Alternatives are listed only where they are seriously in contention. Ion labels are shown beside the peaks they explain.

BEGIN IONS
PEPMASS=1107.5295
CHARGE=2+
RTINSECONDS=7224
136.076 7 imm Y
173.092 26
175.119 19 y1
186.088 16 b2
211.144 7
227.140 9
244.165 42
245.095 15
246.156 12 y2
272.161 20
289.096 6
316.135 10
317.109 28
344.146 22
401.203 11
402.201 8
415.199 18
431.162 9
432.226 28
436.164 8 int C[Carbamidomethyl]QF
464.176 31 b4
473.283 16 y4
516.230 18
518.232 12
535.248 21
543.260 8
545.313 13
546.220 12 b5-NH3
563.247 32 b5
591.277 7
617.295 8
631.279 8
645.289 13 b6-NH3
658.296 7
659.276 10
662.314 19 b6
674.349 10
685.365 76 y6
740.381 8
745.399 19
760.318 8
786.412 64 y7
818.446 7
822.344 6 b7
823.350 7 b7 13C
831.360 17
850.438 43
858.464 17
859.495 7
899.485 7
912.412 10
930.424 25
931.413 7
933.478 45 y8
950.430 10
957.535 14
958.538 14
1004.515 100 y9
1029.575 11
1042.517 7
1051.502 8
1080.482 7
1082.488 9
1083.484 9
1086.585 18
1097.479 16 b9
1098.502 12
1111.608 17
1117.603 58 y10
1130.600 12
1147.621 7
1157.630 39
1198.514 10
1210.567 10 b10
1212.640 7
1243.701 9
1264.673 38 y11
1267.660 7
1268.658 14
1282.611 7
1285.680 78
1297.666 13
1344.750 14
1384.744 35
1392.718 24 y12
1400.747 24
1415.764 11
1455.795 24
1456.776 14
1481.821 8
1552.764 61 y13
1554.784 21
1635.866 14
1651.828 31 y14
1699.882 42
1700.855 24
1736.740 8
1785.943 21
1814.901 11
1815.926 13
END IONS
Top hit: ANYDVVC[Carbamidomethyl]QFIAFTPDQVAR (confident)
Modified residues: carbamidomethylation on C7; Calculated monoisotopic mass: 2213.0575 Da; Error: -5.9 ppm; Share of listed intensity explained: 38%; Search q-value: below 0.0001; Neutral mass: 2213.044 Da
Likely interfering peptide: TAVEDPM[Oxidation]AVQAEVLAEIGMPK/2 at m/z 1108.05, with 173.092 is b2, 244.165 is y2, 272.161 is b3, 401.203 is b4, 432.226 is y4, 516.230 is b5, 545.313 is y5, 760.318 is b7, 831.360 is b8, 930.424 is b9, 1086.585 is y10, 1157.630 is y11, 1285.680 is y12, 1384.744 is y13, 1455.795 is y14, 1699.882 is y16, 1814.901 is y17

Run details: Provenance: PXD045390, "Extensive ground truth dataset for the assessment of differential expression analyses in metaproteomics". Cleaved with trypsin. Instrument: Orbitrap Exploris 480; fragmentation: HCD.